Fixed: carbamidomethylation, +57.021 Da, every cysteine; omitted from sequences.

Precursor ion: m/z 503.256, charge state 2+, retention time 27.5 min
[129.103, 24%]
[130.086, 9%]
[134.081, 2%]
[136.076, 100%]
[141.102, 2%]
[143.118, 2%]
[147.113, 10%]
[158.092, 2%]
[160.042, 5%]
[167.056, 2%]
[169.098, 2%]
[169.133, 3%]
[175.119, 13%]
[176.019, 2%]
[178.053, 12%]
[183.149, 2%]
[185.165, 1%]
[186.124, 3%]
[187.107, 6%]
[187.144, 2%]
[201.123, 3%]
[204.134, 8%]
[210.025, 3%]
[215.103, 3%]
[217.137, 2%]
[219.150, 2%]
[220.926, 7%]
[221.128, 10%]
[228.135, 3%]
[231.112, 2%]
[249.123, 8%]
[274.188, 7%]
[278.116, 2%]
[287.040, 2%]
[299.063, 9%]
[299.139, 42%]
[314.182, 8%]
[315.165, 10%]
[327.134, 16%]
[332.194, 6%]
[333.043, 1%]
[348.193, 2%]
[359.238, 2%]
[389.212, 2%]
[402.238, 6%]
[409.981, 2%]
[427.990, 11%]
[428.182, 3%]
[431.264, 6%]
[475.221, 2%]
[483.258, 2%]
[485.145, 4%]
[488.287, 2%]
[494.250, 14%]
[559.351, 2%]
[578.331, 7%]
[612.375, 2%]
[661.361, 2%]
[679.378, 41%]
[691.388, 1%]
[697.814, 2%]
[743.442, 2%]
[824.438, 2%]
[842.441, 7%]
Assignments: y1-18 129.103, y1-17 130.086, imm(Y) 136.076, y1 147.113, y2-18 186.124, y2-17 187.107, y2 204.134, int(TF-28) 221.128, int(VQ) 228.135, int(TF-18) 231.112, int(TF) 249.123, a2 299.139, y3-18 314.182, y3-17 315.165, b2 327.134, y3 332.194, int(TFV) 348.193, b3 428.182, y4 431.264, p-18^2 494.250, y5 578.331, y6-18 661.361, y6 679.378, y7-18 824.438, y7 842.441
First choice: YYTFVQGK - 99%
Modified residues: none | Backbone bonds with an ion: 7 of 7 | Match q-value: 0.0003 | Protein match: Spore coat protein SP85 (pspB, P54704)

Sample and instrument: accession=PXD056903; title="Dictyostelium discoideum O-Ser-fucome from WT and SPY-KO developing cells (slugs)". The sample was obtained from Dictyostelium discoideum. O-fucosylated proteins of Dictyostelium discoideum slugs were captured by immunoprecipitation with anti-O-Ser-fucose antibodies. Wild-type AX3 was compared with a spy knockout lacking the O-fucosyltransferase, using three biological replicates with three technical replicates each. Experimental condition: strain: AX3; genotype: wild type; treatment: immunoprecipitation with anti-O-Ser-fucose antibody; extract: anti-FOS immunoprecipitate. Proteins were digested with trypsin. Which instrument and fragmentation? Q Exactive Plus and HCD.